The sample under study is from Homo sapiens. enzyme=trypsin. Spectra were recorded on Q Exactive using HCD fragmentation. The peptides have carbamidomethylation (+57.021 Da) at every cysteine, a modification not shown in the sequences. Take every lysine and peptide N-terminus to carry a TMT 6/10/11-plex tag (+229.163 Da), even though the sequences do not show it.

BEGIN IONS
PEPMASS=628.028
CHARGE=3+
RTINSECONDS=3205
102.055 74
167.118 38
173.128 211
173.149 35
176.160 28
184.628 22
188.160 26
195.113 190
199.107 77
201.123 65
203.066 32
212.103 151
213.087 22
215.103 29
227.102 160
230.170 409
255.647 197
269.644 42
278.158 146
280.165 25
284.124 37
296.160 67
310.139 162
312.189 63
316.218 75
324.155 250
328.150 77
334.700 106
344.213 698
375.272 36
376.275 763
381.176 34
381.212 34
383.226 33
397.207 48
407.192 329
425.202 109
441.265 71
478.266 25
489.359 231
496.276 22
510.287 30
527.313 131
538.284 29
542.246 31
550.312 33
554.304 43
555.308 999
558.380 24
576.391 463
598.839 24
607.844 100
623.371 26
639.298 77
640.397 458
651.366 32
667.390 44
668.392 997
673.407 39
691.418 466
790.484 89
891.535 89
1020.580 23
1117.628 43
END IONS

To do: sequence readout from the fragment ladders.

Precursor m/z 628.028, charge 3+, neutral mass 1881.062 Da.

y ions, from the C-terminus, starting at water plus a proton (19.018):
y1 376.275: +357.257 = K(+229.16)
y2 489.359: +113.084 = L/I
y3 576.391: +87.032 = S
y4 691.418: +115.027 = D
y5 790.484: +99.066 = V
y6 891.535: +101.051 = T
y7 1020.580: +129.045 = E
y8 1117.628: +97.048 = P
From the end of the y ladder to the whole peptide (MH+): 764.44 = a gap, not read here

The b ladder begins at 1.007 (a proton) and is read from the N-terminus:
b1 344.213: +343.206 = N with the terminal +229.16
b2 441.265: +97.052 = P
b3 555.308: +114.043 = N
b4 668.392: +113.084 = L/I

Across the two ladders, b 668.392 to the complement of y 1117.628: 97.06 = P

Peptide matched to the spectrum: NPNLPPETVDSLK, computed mass 1881.061 Da. The masses do not tell L from I, so that choice is not read from the ladders.

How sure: confident, 99%
Fragment ions: {"y1": 376.28, "y2": 489.36, "y3": 576.39, "y4": 691.42, "y5": 790.48, "y6": 891.54, "y7": 1020.58, "y8": 1117.63, "y9++": 607.84, "b1": 344.21, "b2": 441.27, "b3": 555.31, "b4": 668.39, "y3-H2O": 558.38, "y4-H2O": 673.41, "y8-H2O++": 550.31, "y9-H2O++": 598.84, "b3-NH3": 538.28, "b4-NH3": 651.37, "a1": 316.22, "a3": 527.31, "a4": 640.40, "int(PP-CO)": 167.12, "int(TV-CO)": 173.13, "int(PP)": 195.11, "int(PE-CO)": 199.11, "int(TV)": 201.12, "int(DS)": 203.07, "int(PN)": 212.10, "int(VD)": 215.10, "int(PE)": 227.10, "int(PET-H2O)": 310.14, "int(PPE)": 324.16, "int(PET)": 328.15, "int(PPET)": 425.20, "int(PETVD)": 542.25, "int(PPETVD)": 639.30, "immonium E": 102.06, "cleaved tag": 230.17}